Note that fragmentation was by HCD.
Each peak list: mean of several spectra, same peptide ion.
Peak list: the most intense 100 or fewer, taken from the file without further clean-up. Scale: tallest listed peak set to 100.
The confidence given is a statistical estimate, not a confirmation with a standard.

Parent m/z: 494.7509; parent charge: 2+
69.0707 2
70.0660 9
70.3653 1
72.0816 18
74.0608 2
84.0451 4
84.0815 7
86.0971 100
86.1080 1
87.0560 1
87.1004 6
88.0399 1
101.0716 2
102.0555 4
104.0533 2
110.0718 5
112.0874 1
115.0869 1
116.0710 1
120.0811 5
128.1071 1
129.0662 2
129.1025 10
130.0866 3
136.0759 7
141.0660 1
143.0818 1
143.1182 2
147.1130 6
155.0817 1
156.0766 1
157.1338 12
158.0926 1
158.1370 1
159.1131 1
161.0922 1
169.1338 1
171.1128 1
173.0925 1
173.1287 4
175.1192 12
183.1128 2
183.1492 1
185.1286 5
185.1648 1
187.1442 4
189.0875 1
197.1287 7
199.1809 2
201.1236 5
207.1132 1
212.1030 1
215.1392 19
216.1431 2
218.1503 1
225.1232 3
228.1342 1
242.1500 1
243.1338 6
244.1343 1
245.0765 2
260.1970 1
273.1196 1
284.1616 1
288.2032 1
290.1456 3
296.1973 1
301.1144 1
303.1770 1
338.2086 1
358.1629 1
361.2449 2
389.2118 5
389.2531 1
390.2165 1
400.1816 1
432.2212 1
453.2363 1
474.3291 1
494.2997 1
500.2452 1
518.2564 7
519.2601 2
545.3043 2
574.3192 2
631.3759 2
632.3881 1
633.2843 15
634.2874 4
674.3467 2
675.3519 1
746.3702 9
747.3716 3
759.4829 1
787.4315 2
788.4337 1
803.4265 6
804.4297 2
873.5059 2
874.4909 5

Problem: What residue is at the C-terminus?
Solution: R, arginine.

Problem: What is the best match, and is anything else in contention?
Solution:
1) ELLDEVDR [secure]

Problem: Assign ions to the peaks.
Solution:
mz,ion
72.0816,imm. V
84.0451,imm. E-18
86.0971,imm. L/I
87.1004,imm. L/I+i
88.0399,imm. D
102.0555,a1
112.0874,imm. R-17
158.0926,y1-17
175.1192,y1
215.1392,a2
216.1431,a2+i
225.1232,b2-18
243.1338,b2
244.1343,b2+i
245.0765,int DE
273.1196,y2-17
290.1456,y2
338.2086,b3-18
358.1629,int LDE
389.2118,y3
390.2165,y3+i
453.2363,b4-18
500.2452,y4-18
518.2564,y4
519.2601,y4+i
633.2843,y5
634.2874,y5+i
746.3702,y6
747.3716,y6+i

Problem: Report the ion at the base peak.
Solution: That's imm. L/I at m/z 86.0971, in other words the immonium ion of leucine or isoleucine.

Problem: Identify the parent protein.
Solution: Phage shock protein C (pspC, P0AFN2), residues 82 to 89.